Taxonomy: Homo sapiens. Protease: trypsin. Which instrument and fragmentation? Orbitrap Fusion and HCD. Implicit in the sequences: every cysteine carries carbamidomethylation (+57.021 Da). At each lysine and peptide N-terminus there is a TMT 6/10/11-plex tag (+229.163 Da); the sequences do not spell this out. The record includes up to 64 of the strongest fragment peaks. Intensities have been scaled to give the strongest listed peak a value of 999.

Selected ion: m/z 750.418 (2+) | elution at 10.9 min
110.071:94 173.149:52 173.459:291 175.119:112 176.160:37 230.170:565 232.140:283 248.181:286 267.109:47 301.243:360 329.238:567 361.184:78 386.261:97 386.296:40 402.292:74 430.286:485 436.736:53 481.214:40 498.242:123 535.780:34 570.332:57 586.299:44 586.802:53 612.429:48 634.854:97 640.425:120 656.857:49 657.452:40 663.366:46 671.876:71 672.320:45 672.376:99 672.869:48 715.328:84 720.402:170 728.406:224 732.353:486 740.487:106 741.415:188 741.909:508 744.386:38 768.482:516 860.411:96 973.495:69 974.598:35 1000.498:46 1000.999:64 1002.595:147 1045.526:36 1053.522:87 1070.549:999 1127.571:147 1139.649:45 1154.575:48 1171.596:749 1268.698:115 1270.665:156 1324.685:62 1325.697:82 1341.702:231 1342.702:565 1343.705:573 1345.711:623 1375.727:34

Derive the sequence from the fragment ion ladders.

Charge 2+ and m/z 750.418 put the neutral mass of the precursor at 1498.821 Da.

Here is the y series, read from the C-terminus and starting from water plus a proton (19.018):
y1 175.119: +156.101 = R
y2 232.140: +57.021 = G
y3 361.184: +129.044 = E
y4 498.242: +137.058 = H
y6 732.353: +234.111 = a gap, perhaps A + Y, or F + S, or H + P
y7 860.411: +128.058 = Q
y8 973.495: +113.084 = L/I
y9 1070.549: +97.054 = P
y10 1171.596: +101.047 = T
From the last y ion up to MH+: 328.23 = V with the terminal +229.16

Series: b; read from: N-terminus; start: a proton (1.007):
b1 329.238: +328.231 = V with the terminal +229.16
b2 430.286: +101.048 = T
b4 640.425: +210.139 = a gap, perhaps L/I + P
b5 768.482: +128.057 = Q
b7 1002.595: +234.113 = a gap, perhaps A + Y, or F + S, or H + P
b8 1139.649: +137.054 = H
b9 1268.698: +129.049 = E
MH+ - H2O - last b ion: 213.12 = a gap, perhaps G + R, or N + V

Reading, N- to C-terminus: VTPLQ[gap 234.113]HEGR (unresolved stretches are given as masses). L = Leu or Ile.

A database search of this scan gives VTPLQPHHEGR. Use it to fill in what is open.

234.113 = PH (calculated 234.112)
The whole peptide comes to 1498.821 Da, against 1498.821 measured.

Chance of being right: 0.99
Explained peaks: imm H (110.071) | y1 (175.119) | cleaved tag (230.170) | y2 (232.140) | HE internal (267.109) | a1 (301.243) | b1 (329.238) | y3 (361.184) | a2 (402.292) | b2 (430.286) | y4-NH3 (481.214) | y4 (498.242) | y9++ (535.780) | b8++ (570.332) | y10++ (586.299) | y10++ isotope (586.802) | a4 (612.429) | b9++ (634.854) | b4 (640.425) | b10++ (663.366) | y6-NH3 (715.328) | y6 (732.353) | a5 (740.487) | p-H2O++ (741.415) | p-NH3++ (741.909) | b5 (768.482) | y7 (860.411) | y8 (973.495) | a7 (974.598) | b7 (1002.595) | y9-NH3 (1053.522) | y9 (1070.549) | b8 (1139.649) | y10-NH3 (1154.575) | y10 (1171.596) | b9 (1268.698)